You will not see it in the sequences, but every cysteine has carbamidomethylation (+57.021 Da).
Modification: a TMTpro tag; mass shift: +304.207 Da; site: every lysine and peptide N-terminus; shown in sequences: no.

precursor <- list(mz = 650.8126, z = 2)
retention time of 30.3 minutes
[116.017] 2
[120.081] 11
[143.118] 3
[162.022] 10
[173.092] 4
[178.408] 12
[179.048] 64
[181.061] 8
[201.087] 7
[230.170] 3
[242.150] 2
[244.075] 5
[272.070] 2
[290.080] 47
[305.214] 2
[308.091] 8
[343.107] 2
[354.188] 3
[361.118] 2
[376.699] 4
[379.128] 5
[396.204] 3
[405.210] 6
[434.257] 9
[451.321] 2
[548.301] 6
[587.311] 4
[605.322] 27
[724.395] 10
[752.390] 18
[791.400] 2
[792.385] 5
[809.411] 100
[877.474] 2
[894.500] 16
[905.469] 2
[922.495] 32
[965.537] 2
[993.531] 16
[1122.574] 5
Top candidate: ENGFGLAEC 0.99
Modifications: only the fixed ones | Calculated mass: 1299.6090 Da | Protein match: E3 ubiquitin-protein ligase HUWE1 (HUWE1, Q7Z6Z7) | Position in protein: 174-182 | Taxon: Homo sapiens | Peptide ends: one end was not made by the enzyme | Order taken from the database: none
Assignments: immonium F = 120.081, AE-CO internal = 173.092, y1 = 179.048, AE internal = 201.087, GLA internal = 242.150, y2-H2O = 290.080, cleaved tag = 305.214, y2 = 308.091, y3-H2O = 361.118, y3 = 379.128, b1 = 434.257, b2 = 548.301, b3-H2O = 587.311, b3 = 605.322, a4 = 724.395, b4 = 752.390, b5-H2O = 791.400, b5-NH3 = 792.385, b5 = 809.411, a6 = 894.500, b6-NH3 = 905.469, b6 = 922.495, a7 = 965.537, b7 = 993.531, b8 = 1122.574

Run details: Sample organism: Homo sapiens. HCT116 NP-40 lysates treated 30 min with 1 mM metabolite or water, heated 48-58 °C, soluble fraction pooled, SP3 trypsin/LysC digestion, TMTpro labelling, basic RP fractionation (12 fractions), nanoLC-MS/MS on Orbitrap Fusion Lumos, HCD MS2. Sample conditions: strain: HCT116; material: cell lysate; extract: soluble fraction after 48-58 °C heat gradient; multiplexed treatments: water control, O-acetyl-ADP-ribose, ADP-ribose, nicotinamide, NAD, AMP (1 mM each). Protein cleavage by trypsin. Fragmentation by HCD; spectra measured on Orbitrap Fusion Lumos.